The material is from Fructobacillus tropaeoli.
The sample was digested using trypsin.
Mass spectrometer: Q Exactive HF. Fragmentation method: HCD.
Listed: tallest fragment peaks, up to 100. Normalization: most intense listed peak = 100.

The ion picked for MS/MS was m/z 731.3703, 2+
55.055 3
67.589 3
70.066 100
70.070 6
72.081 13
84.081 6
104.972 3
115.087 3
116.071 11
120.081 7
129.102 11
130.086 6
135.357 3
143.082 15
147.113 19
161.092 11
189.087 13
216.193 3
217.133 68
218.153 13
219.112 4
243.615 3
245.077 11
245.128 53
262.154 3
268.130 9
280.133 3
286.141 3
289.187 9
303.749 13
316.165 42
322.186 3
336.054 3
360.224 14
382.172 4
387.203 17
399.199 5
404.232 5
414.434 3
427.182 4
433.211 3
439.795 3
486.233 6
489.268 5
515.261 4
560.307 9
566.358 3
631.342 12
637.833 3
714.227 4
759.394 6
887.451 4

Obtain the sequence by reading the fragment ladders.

Taking the precursor at m/z 731.3703 with its charge of 2+, we get a neutral mass of 1460.726 Da.

Reading from the C-terminal end, the y series starts at water plus a proton (19.018):
y1 147.113: +128.095 = K
y2 218.153: +71.040 = A
y3 289.187: +71.034 = A
y4 360.224: +71.037 = A
y5 489.268: +129.044 = E
y6 560.307: +71.039 = A
y7 631.342: +71.035 = A
y8 759.394: +128.052 = Q
y9 887.451: +128.057 = Q
Subtract the last y ion from the whole peptide (MH+): 574.28 = a gap (residues unknown)

Here is the b series, read from the N-terminus and starting from a proton (1.007):
b2 189.087: +188.080 = possibly G + M, or S + T
b3 286.141: +97.054 = P
b4 433.211: +147.070 = F

The complement of y 887.451 lies 142.08 from b 433.211: tentatively A + A

Partial sequence: [188.080 Da]PF[142.08 Da]QQAAEAAAK.

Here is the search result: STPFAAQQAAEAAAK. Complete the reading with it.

188.080 = ST (calculated 188.080)
142.08 = AA (calculated 142.074)
Total: 1460.726 Da calculated, 1460.726 Da from the precursor.

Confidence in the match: confident
Peaks accounted for: 70.07 P immonium, 84.08 K-NH3 immonium, 115.09 internal-AA-CO, 120.08 F immonium, 129.10 y1-H2O, 130.09 y1-NH3, 143.08 internal-AA, 147.11 y1, 161.09 a2, 189.09 b2, 217.13 internal-PF-CO, 218.15 y2, 219.11 internal-FA, 245.13 internal-PF, 268.13 b3-H2O, 286.14 b3, 289.19 y3, 316.17 internal-PFA, 360.22 y4, 387.20 internal-PFAA, 399.20 internal-AAQQ, 433.21 b4, 486.23 b5-H2O, 489.27 y5, 515.26 y11(2+), 560.31 y6, 631.34 y7, 759.39 y8, 887.45 y9